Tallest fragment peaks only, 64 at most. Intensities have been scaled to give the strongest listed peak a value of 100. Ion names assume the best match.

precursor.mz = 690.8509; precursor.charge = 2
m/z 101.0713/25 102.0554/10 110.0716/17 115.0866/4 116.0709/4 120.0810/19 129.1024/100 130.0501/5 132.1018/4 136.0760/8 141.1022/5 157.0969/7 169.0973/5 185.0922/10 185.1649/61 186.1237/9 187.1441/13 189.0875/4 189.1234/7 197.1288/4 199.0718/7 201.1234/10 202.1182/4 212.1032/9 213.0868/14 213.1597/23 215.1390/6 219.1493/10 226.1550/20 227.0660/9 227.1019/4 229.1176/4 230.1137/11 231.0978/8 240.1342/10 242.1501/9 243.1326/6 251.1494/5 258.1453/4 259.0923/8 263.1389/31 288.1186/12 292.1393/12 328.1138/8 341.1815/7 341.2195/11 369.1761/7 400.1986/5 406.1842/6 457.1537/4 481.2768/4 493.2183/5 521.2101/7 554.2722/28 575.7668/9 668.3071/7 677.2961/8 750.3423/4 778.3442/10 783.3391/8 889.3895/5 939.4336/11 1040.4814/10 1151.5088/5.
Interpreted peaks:
ion	m/z
Q immonium	101.0713
H immonium	110.0716
F immonium	120.0810
a2	185.1649
b2	213.1597
internal TGV-H2O	240.1342
internal TGV	258.1453
y2	263.1389
internal PGH	292.1393
b3	341.2195
y3	400.1986
internal NPGH	406.1842
b5-H2O	481.2768
y5	554.2722
y11-H2O²⁺	575.7668
y6	668.3071
y7	783.3391
y9	939.4336
y10	1040.4814
y11-NH3	1151.5088
ID: VIQTGVDNPGHPF
Reliability: confident
Mods: none | Theoretical neutral mass: 1379.6834 Da | Precursor error: +2.8 ppm | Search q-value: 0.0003 | Protein: creatine kinase (C7ASM1) | Neutral mass: 1379.687 Da

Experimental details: Sampled organism(s): Siniperca chuatsi. Digestion enzyme: none used. Run on Q Exactive HF, fragmented with HCD.